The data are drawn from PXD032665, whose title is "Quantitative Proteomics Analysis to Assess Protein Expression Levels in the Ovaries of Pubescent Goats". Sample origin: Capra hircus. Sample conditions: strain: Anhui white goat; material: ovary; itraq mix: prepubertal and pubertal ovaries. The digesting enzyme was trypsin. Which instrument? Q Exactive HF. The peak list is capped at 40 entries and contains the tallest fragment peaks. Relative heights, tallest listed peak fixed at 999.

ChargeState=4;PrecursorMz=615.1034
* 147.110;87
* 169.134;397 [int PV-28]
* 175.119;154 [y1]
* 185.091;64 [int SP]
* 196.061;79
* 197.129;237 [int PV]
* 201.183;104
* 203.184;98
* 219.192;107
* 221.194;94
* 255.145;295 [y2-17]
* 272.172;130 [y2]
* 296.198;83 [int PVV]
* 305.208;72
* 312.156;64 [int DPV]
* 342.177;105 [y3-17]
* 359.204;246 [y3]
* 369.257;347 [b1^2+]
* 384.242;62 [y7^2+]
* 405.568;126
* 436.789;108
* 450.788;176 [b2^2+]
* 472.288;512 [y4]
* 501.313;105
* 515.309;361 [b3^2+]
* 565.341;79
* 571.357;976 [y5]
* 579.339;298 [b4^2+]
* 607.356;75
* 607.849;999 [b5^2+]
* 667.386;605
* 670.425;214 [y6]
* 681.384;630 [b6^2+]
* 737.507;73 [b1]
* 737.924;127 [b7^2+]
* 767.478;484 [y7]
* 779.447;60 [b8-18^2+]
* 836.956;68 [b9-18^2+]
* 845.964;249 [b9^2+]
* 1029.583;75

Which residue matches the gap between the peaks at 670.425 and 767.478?
Taking the difference yields 97.053, in agreement with proline (P), residue mass 97.053.

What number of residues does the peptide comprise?
Peptide length = 16 residues.

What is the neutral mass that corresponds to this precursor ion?
Take the m/z, subtract 1.00728, multiply what remains by 4, and you get 2456.384 Da.

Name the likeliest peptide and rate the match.
[+304.2054]-K[+304.2054]YEQGFITDPVVLSPR
P(correct): 99%
Other possibilities: -

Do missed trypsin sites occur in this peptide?
The peptide has 1, after K1.

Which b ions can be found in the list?
b1, b2, b3, b4, b5, b6, b7 and b9.

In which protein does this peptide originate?
Inosine-5'-monophosphate dehydrogenase (IMPDH2, A0A8C2SJ22), residues 109 to 124.

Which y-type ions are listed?
y1, y2, y3, y4, y5, y6 and y7.